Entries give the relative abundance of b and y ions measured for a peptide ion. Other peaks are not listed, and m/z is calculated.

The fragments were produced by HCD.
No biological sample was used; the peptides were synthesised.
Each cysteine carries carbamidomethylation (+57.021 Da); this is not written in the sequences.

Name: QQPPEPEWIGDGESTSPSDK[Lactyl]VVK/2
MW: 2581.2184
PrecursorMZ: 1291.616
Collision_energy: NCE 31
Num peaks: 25
147.113 3 y1
257.124 8 b2
345.250 1 y3
354.177 3 b3
545.366 9 y4
580.273 1 b5
660.393 2 y5
806.368 3 b7
844.477 10 y7
931.509 3 y8
953.457 1 y17²⁺
992.447 1 b8
1001.984 3 y18²⁺
1032.557 2 y9
1119.495 1 b20²⁺
1162.553 2 b10
1163.558 100 y21²⁺
1227.587 1 y22²⁺
1248.632 13 y11
1305.653 10 y12
1334.601 1 b12
1420.680 2 y13
1477.702 6 y14
1590.786 2 y15
1776.865 3 y16

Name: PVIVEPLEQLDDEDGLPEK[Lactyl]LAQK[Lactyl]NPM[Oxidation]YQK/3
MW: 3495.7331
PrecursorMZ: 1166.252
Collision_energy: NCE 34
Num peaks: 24
147.113 18 y1
197.128 58 b2
275.171 16 y2
310.213 60 b3
409.281 30 b4
438.235 28 y3
538.324 42 b5
585.270 10 y4
598.292 6 y9²⁺
635.376 10 b6
682.323 100 y5
748.460 13 b7
796.366 50 y6
867.940 8 y13²⁺
877.503 22 b8
996.482 24 y7
1005.562 21 b9
1118.646 7 b10
1124.541 24 y8
1195.578 36 y9
1308.662 18 y10
1650.813 7 y27²⁺
1734.873 19 y13
1762.875 6 b16

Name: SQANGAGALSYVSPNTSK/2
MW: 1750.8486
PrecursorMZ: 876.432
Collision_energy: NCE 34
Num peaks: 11
147.113 48 y1
216.098 100 b2
234.145 16 y2
287.135 37 b3
335.193 18 y3
546.288 86 y5
633.320 68 y6
732.389 34 y7
982.484 69 y9
1095.568 54 y10
1223.627 28 y12

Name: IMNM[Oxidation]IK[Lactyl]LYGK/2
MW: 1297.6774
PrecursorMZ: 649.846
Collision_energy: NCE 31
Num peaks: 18
147.113 100 y1
204.134 63 y2
245.132 65 b2
367.198 49 y3
397.245 3 y6²⁺
410.209 3 b6²⁺
470.762 20 y7²⁺
480.282 34 y4
506.210 20 b4
527.784 26 y8²⁺
619.294 3 b5
680.398 38 y5
793.482 43 y6
819.410 13 b6
940.517 16 y7
1054.560 36 y8
1095.558 2 b8
1185.601 18 y9